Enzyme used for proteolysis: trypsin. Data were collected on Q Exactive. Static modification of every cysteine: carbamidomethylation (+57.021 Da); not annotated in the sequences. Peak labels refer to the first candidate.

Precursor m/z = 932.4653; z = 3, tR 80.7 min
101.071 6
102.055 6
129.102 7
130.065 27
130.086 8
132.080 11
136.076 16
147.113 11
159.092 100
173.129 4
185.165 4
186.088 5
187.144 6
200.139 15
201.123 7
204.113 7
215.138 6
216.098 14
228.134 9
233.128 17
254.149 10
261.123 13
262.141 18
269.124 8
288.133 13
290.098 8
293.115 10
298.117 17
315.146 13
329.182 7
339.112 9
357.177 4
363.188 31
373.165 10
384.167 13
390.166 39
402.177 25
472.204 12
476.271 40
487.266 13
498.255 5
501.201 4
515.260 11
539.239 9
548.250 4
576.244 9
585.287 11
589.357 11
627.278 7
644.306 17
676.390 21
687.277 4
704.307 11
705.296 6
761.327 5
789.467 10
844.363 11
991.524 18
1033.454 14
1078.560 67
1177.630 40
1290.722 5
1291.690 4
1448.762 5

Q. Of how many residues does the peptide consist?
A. 24 residues long.

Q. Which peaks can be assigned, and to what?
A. imm(Q) at 101.071 | imm(E) at 102.055 | y1-H2O at 129.102 | y1-NH3 at 130.086 | imm(Y) at 136.076 | y1 at 147.113 | imm(W) at 159.092 | internal LS-CO at 173.129 | internal QG at 186.088 | internal TL-CO at 187.144 | internal NI-CO at 200.139 | internal LS at 201.123 | internal TL at 215.138 | internal TN at 216.098 | internal NI at 228.134 | internal PY-CO at 233.128 | internal PY at 261.123 | y2 at 262.141 | b2 at 288.133 | internal SSD at 290.098 | internal YE at 293.115 | internal WQ at 315.146 | internal TNI at 329.182 | internal NIE at 357.177 | y3 at 363.188 | b3-H2O at 384.167 | internal EPY at 390.166 | b3 at 402.177 | y4 at 476.271 | y9-H2O++ at 487.266 | b4 at 515.260 | internal PYEW at 576.244 | y5 at 589.357 | b5-NH3 at 627.278 | b5 at 644.306 | y6 at 676.390 | internal PYEWQ at 704.307 | internal PYEWQG at 761.327 | y7 at 789.467 | y9 at 991.524 | b8 at 1033.454 | y10 at 1078.560 | y11 at 1177.630 | y12 at 1290.722 | y14 at 1448.762

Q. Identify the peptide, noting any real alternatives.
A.
1) WTNIEPYEWQGTLVSSDLSILTDK: 99%

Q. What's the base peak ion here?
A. Ion: imm(W). m/z: 159.092. Corresponds to the immonium ion of tryptophan.

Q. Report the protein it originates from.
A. FprA family A-type flavoprotein (FUT82_10555, A0AAE6IUG6, Treponema phagedenis), residues 372 to 395; it is shared, with other genes numbering 1.

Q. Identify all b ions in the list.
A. b2, b3, b4, b5 and b8.

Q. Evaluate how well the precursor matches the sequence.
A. Error in ppm: +1.4 (calculated m/z 932.4640).